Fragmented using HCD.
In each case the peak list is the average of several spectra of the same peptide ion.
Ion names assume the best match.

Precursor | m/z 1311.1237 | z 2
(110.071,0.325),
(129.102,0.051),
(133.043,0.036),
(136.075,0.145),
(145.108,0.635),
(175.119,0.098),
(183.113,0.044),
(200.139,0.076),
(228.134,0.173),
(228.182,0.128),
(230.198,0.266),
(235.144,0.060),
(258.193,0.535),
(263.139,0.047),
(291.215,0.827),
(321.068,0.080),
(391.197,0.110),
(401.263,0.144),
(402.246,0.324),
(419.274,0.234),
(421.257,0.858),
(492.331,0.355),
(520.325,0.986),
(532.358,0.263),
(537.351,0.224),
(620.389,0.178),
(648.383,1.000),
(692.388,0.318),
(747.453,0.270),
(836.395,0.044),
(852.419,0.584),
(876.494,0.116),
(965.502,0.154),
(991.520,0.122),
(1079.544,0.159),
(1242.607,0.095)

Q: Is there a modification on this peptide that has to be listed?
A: Yes, record an iTRAQ 4-plex tag on the N-terminus, carbamidomethylation on C11, carbamidomethylation on C15, carbamidomethylation on C16 and an iTRAQ 4-plex tag on K19.

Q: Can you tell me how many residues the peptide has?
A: A total of 19 residues.

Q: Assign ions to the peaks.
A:
291.215	y1 +K(itraq4)
419.274	y2 +Q
532.358	y3 +L
692.388	y4 +C(cam)
852.419	y5 +C(cam)
965.502	y6 +I
1079.544	y7 +N
1242.607	y8 +Y
258.193	b1 +(itraq4)-I
421.257	b2 +Y
520.325	b3 +V
648.383	b4 +Q
747.453	b5 +V
876.494	b6 +E
991.520	b7 +D
401.263	y2-H2O
402.246	y2-NH3
230.198	a1
492.331	a3
620.389	a4
200.139	int(VQ-CO)
228.134	int(VQ)
235.144	int(YV-CO)
263.139	int(YV)
321.068	int(C(cam)C(cam))
391.197	int(YVQ)
133.043	imm C(cam)
136.075	imm Y
145.108	intact tag

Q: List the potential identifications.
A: (itraq4)-IYVQVEDGNGC(cam)YNIC(cam)C(cam)LQK(itraq4) (prob. 0.99)

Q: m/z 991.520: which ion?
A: That peak, m/z 991.520, is b7: the first 7 residues (IYVQVED), charge 1+.